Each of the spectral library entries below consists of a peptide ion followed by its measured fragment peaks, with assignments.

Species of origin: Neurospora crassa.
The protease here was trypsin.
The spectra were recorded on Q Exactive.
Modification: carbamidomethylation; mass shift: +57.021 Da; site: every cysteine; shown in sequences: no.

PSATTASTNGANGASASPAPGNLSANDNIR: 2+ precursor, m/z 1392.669
109.311|27
157.098|28 <a2>
167.082|106 <b2-H2O>
175.120|216 <y1>
185.092|151 <b2>
224.105|30
238.119|215 <b3-H2O>
242.115|27
256.129|195 <b3>
260.127|30
269.126|29 <int(PGN)>
288.204|50 <y2>
312.156|29
325.152|38
327.167|42 <int(ASPA)>
329.183|30 <a4>
339.168|287 <b4-H2O>
357.177|105 <b4>
392.193|41
396.188|31
402.247|562 <y3>
422.203|132
426.199|34
440.216|116 <b5-H2O>
458.224|30 <b5>
493.237|116
511.255|162 <b6-H2O>
517.272|139 <y4>
529.261|98 <b6>
580.269|50
598.280|116 <b7-H2O>
627.207|23
631.317|175 <y5>
638.273|25
681.321|46
702.353|243 <y6>
718.377|34
789.383|418 <y7>
796.328|27
902.468|173 <y8>
982.422|27
996.452|28
1016.495|40
1073.499|95 <b12>
1152.567|33 <y11-H2O>
1153.557|107 <y11-NH3>
1170.589|1000 <y11>
1175.562|27
1241.612|98 <y12>
1320.632|101
1321.622|131
1338.680|766 <y13>
1408.675|32 <y14-NH3>
1425.717|261 <y14>
1426.690|129
1496.713|132
1583.766|245 <y16>
1654.817|55 <y17>
1711.815|105
1720.430|32
1825.885|34 <y19>
1826.809|37
2411.573|39
2464.141|30
How sure: 0.90
Other contenders: SPATTASTNGANGASASPAPGNLSANDNIR	0.05

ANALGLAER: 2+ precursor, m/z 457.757
101.071|70
110.072|280
112.088|83 <Imm-R-NH3>
115.087|105
116.071|35
120.082|279
129.103|280
130.050|38
130.087|67
136.076|146
141.066|234
143.118|788 <int(LG-CO)>
145.098|37
147.113|142
157.109|40 <y1-H2O>
157.134|171 <int(AL-CO)>
158.093|227 <a2>
166.051|64
169.061|222 <b2-NH3>
169.097|116
171.113|413 <int(LG)>
173.093|127 <int(AE-CO)>
175.120|778 <y1>
183.150|90
185.129|100 <int(AL)>
185.165|37
186.088|859 <b2>
187.145|118
197.129|68
200.104|104
201.087|33 <int(AE)>
212.104|231
223.157|143
240.098|68 <b3-NH3>
242.150|182 <int(ALG)>
251.151|92
254.151|35
257.125|416 <b3>
269.126|89
271.178|37
282.182|34
286.165|131
287.135|42 <y2-NH3>
325.189|174
357.176|43
358.172|113 <y3-NH3>
359.136|36
375.197|107 <y3>
397.209|36
403.228|34
439.101|44
440.268|40
474.268|145
488.282|113 <y4>
515.786|36
545.305|1000 <y5>
554.290|39
571.321|454
658.391|406 <y6>
672.369|85
702.416|36
725.390|81
729.424|351 <y7>
743.405|211
How sure: 0.99

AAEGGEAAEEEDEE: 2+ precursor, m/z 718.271
102.055|774 <Imm-E>
112.051|572
115.087|187 <a2>
129.103|88
130.050|499 <y1-H2O>
136.062|454
143.082|342 <b2>
147.113|90
148.060|1000 <y1>
152.057|679
173.128|142
187.071|148
195.077|70
199.072|87
201.087|358
213.086|95
214.119|65
217.082|283
224.104|168
227.066|164
241.082|581
242.114|265
244.093|136 <int(EGG)>
245.077|643
258.108|215 <int(AEG)>
259.093|810 <y2-H2O>
272.124|160 <b3>
277.103|107 <y2>
297.120|72
302.705|93
312.050|172
314.099|72
315.131|184 <int(AEGG)>
315.202|350
329.146|91 <b4>
330.132|78 <int(AEE)>
338.096|91
341.146|70
355.120|100
356.107|277
368.155|92 <b5-H2O>
370.125|84
373.137|70 <int(EGGE)>
374.118|245 <y3-H2O>
386.167|142 <b5>
399.151|71
408.151|103
426.160|250
444.172|118
467.142|67
470.189|162
485.151|137
491.235|79
497.198|208 <b6-H2O>
503.163|66 <y4-H2O>
515.211|202 <b6>
541.228|176
568.238|80 <b7-H2O>
586.248|164 <b7>
639.274|81 <b8-H2O>
657.282|81 <b8>
667.271|94
855.425|112
981.464|255
How sure: 0.99